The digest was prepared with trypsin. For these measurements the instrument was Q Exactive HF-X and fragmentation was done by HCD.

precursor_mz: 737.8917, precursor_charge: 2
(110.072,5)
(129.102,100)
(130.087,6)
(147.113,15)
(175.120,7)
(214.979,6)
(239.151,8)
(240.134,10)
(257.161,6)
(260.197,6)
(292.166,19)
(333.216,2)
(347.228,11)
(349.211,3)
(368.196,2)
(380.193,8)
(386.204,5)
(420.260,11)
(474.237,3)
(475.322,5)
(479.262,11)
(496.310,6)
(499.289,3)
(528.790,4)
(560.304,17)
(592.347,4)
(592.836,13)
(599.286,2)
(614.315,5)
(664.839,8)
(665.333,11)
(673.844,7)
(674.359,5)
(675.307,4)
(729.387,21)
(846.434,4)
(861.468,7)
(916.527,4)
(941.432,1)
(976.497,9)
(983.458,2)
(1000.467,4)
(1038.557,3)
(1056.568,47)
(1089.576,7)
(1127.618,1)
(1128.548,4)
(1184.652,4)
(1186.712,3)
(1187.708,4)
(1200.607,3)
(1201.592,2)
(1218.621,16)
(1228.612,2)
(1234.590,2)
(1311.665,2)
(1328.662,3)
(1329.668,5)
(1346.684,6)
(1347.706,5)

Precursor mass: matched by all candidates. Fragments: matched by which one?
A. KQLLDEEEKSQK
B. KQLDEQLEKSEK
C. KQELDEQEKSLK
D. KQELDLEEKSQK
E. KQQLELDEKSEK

The peptide is KQELDEQEKSLK (C).

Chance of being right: 99%
Peaks accounted for: 129.102 y1-H2O, 130.087 y1-NH3, 147.113 y1, 239.151 b2-H2O, 240.134 b2-NH3, 257.161 b2, 260.197 y2, 347.228 y3, 368.196 b3-H2O, 386.204 b3, 475.322 y4, 499.289 b4, 599.286 b10-H2O++, 614.315 b5, 664.839 b11++, 665.333 y11-NH3++, 673.844 y11++, 861.468 y7, 976.497 y8, 1000.467 b8, 1089.576 y9, 1128.548 b9, 1200.607 y10-H2O, 1201.592 y10-NH3, 1218.621 y10, 1328.662 b11, 1346.684 y11